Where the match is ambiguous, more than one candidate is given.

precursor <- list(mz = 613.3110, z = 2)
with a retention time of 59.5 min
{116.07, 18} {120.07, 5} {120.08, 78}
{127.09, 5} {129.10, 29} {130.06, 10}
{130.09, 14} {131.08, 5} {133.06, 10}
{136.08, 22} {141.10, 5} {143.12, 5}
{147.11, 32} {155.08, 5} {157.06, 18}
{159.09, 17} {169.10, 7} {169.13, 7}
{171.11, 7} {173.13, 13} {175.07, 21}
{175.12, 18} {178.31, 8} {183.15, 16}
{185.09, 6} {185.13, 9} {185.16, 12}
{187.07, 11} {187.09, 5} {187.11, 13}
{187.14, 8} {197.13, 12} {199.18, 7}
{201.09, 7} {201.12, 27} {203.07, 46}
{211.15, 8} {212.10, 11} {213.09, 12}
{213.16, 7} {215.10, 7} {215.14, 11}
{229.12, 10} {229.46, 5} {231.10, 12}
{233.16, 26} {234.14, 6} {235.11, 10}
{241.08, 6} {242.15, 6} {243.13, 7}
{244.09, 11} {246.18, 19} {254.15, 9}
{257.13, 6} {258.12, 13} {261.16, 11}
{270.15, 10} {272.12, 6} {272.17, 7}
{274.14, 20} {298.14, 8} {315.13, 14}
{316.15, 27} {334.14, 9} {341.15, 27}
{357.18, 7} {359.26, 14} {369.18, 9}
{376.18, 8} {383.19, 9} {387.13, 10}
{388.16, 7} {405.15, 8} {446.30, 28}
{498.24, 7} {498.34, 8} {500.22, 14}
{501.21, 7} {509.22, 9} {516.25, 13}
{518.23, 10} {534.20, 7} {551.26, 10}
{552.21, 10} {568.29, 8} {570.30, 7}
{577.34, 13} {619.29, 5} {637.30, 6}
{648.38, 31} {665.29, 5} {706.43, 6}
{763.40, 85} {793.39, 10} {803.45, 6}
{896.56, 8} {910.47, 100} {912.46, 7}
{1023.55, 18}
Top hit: SDIFDAMSLVK [0.99]
Modified residues: none; Formula: C54H88N12O18S; Monoisotopic mass: 1224.6060 Da; Precursor mass error: +1.2 ppm; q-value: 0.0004; Observed mass: 1224.607 Da; Residues the ladder does not order: S1-D2
Assignments: 120.08 (immonium F); 129.10 (y(1)-H2O); 130.09 (y(1)-NH3); 147.11 (y(1)); 175.07 (a(2)); 203.07 (b(2)); 246.18 (y(2)); 298.14 (b(3)-H2O); 316.15 (b(3)); 334.14 (internal-FDA); 359.26 (y(3)); 405.15 (internal-DAMS); 446.30 (y(4)); 577.34 (y(5)); 648.38 (y(6)); 763.40 (y(7)); 910.47 (y(8)); 1023.55 (y(9))

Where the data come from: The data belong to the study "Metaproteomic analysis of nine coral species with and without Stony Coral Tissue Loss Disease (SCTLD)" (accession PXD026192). Recorded for this sample: organism: Dichocoenia stokesii; material: coral nubbin (tissue with skeleton). Protease: trypsin. Mass spectrometer used: Orbitrap Fusion Lumos.